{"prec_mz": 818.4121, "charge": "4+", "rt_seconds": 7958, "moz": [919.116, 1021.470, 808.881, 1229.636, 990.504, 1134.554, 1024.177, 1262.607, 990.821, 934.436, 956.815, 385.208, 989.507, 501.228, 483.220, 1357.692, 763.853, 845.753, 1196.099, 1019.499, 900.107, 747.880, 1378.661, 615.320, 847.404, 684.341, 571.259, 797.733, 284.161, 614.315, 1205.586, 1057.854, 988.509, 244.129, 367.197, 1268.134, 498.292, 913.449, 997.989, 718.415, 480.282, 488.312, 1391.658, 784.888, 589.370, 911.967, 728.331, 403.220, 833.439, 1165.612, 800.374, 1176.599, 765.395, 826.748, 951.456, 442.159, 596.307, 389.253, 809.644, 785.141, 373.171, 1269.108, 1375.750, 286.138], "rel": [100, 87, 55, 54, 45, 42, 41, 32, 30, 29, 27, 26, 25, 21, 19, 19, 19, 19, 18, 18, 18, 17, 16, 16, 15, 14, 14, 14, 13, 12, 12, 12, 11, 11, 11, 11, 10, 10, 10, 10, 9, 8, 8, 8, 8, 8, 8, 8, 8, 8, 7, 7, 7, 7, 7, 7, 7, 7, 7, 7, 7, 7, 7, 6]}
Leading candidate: VTTTIGYGSPNK(cam)GDTAGVHGAPLGEDETVLTR [low]; VTTTIGYGSPNKGD(cam)TAGVHGAPLGEDETVLTR [very low]
Precursor neutral mass: 3269.619 Da
Ion assignments, taking the likeliest candidate: 284.161 b3-H2O, 385.208 b4-H2O, 389.253 y3, 403.220 b4, 488.312 y4, 498.292 b5-H2O, 589.370 y5, 615.320 y11²⁺, 718.415 y6, 747.880 y14²⁺, 765.395 y22³⁺, 797.733 y23³⁺, 826.748 y24³⁺, 833.439 y7, 845.753 y25³⁺, 900.107 y26³⁺, 911.967 y18²⁺, 919.116 y27³⁺, 956.815 y28³⁺, 990.504 y29³⁺, 997.989 y20²⁺, 1019.499 y9, 1024.177 y30³⁺, 1057.854 y31³⁺, 1196.099 y23²⁺, 1229.636 y11, 1268.134 y25²⁺, 1357.692 y13

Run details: Sample conditions: organism: Synechococcus; treatment: cyanophage infection. Digestion enzyme: trypsin. MS instrument: Q Exactive | fragmentation: HCD.